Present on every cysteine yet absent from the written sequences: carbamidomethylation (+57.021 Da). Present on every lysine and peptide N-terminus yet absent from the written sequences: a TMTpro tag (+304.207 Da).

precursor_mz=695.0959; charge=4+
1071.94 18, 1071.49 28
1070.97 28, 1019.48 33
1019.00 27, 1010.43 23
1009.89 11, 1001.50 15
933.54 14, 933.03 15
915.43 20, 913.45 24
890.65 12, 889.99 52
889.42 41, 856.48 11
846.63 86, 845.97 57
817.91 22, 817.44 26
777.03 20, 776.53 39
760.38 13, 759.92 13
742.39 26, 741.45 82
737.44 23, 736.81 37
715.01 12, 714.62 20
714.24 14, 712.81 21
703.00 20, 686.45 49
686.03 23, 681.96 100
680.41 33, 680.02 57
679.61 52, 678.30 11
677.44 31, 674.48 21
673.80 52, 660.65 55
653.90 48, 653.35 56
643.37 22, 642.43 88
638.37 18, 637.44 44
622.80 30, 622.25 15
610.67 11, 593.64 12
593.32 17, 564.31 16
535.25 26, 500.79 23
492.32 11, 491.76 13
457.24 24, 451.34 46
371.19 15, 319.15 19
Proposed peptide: SSYVN(deam)GSSGDNVNSTTHGAWK
Est. probability: 0.95
PTMs: deamidation on N5 | Theoretical neutral mass: 2776.3549 Da | Mass error: -0.2 ppm | Matched intensity: 39% | Backbone bonds with an ion: 12 of 20 | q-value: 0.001 | Protein: Ig-like domain repeat protein (KY5_3740, A0A291QB17) | Position in protein: 636-656 | Stretches of unproven order: S1-Y3, N13-A19
Ion assignments:
mz,ion
451.34,y1 +K
637.44,y2 +W
653.35,y9++
703.00,y10++ +V
760.38,y11++ +N
817.44,y12++ +D
845.97,y13++ +G
889.42,y14++ +S
593.64,y14+++
933.03,y15++ +S
1019.48,y17++ +N(deam)G
680.02,y17+++
642.43,b3 +SSY
741.45,b4 +V
856.48,b5 +N(deam)
913.45,b6 +G
736.81,b12++
1070.97,b19++
638.37,y2 iso1
643.37,b3 iso1
742.39,b4 iso1

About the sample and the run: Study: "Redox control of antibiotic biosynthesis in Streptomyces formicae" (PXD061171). Organism(s): Streptomyces formicae. Recorded for this sample: material: whole-cell biomass; medium: SFM agar; time: 5 days growth. Proteolytic enzyme: trypsin. Instrument: Orbitrap Eclipse (fragmentation by CID). The fragment scans are low resolution (about ±0.5 m/z).